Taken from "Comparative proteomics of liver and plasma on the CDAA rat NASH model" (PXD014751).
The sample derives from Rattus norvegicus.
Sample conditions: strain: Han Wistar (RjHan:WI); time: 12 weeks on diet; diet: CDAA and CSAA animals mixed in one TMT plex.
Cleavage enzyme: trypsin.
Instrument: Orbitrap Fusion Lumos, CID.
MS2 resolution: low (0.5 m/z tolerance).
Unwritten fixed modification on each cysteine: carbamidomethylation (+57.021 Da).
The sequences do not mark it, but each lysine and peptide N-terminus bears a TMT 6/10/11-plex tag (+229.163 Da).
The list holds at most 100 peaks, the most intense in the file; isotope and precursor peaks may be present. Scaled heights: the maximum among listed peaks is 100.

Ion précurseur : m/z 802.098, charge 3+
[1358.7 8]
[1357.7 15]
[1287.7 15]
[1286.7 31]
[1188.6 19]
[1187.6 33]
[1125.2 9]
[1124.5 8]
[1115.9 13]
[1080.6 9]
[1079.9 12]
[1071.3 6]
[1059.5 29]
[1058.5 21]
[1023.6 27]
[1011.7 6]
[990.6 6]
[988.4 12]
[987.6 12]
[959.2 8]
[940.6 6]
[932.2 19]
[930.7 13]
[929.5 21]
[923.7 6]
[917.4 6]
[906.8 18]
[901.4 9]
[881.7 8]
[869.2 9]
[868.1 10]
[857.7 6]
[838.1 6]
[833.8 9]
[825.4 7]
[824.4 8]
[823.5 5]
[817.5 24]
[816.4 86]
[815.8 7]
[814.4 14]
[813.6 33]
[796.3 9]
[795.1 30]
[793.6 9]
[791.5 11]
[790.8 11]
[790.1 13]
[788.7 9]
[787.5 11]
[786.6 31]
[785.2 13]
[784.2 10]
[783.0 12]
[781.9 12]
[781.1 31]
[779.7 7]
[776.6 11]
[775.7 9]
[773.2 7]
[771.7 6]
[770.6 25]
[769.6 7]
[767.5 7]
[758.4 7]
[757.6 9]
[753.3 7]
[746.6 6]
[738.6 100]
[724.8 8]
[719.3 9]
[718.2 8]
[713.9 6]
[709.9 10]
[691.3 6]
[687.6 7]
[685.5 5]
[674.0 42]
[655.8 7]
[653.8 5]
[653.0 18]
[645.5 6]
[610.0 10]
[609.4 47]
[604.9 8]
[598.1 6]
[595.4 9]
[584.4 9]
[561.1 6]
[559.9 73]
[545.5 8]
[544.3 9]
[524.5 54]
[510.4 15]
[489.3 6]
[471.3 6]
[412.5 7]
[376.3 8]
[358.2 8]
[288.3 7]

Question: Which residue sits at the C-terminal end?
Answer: Arginine (R)

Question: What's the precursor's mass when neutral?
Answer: 2403.272 Da, obtained as 3 × (m/z − 1.00728).

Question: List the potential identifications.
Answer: QLLTQPHAVEELPCAAELR
Probability correct: 99%

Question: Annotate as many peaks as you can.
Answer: y2 288.3 | y6 719.3 | y7 816.4 | y8 929.5 | y9 1058.5 | y10 1187.6 | y11 1286.7 | y12 1357.7 | b1 358.2 | b3 584.4 | b4 685.5 | b5 813.6 | b7^2+ 524.5 | b8^2+ 559.9 | b9^2+ 609.4 | b10^2+ 674.0 | b11^2+ 738.6 | b12^2+ 795.1 | b14^2+ 923.7 | b18^2+ 1115.9 | b5 13C 814.4 | y7 13C 817.5 | y8 13C 930.7 | y10 13C 1188.6 | y11 13C 1287.7 | y12 13C 1358.7

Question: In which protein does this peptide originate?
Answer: Telomerase protein component 1 (Tep1, O08653), residues 2051 to 2069.

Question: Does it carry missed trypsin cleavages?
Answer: Missed cleavages: none.

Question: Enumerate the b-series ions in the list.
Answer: b1, b3, b4, b5, b7, b8, b9, b10, b11, b12, b14 and b18.